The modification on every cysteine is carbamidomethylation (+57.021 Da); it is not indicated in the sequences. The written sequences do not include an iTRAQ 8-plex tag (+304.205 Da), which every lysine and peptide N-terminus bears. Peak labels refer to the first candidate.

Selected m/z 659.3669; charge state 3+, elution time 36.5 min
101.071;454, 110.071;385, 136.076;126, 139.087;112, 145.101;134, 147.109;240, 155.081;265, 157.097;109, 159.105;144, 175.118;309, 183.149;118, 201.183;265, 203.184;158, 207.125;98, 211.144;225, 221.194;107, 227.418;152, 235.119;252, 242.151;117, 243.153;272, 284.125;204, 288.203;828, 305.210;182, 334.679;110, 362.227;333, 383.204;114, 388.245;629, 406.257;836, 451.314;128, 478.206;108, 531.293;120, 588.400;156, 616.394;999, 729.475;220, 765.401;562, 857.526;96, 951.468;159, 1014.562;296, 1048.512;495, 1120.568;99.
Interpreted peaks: 175.118 y(1), 288.203 y(2), 531.293 y(4), 334.679 y(5)^2, 765.401 y(6), 383.204 y(6)^2, 951.468 y(8), 1048.512 y(9), 406.257 b(1), 616.394 b(3), 729.475 b(4), 857.526 b(5), 588.400 a(3), 155.081 PG internal, 183.149 PL-CO internal, 207.125 PH-CO internal, 211.144 PL internal, 235.119 PH internal, 242.151 LQ internal, 284.125 PGE internal, 478.206 PHQD internal, 101.071 immonium Q, 110.071 immonium H, 305.210 intact tag
Peptide call: TPLLQAPGEPHQDLR, probability 0.99
Mods: only the fixed ones | Share of listed intensity explained: 69% | Bond coverage: 11 of 14 | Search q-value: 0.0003 | Neutral mass: 1975.079 Da | Residues the ladder does not order: P2-L3, G8-E9, Q12-D13

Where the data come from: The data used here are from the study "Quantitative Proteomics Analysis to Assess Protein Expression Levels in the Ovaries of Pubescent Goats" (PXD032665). The material is from Capra hircus. Sample details: strain: Anhui white goat; material: ovary; itraq mix: prepubertal and pubertal ovaries. Protease for the digest: trypsin. Instrument: Q Exactive HF.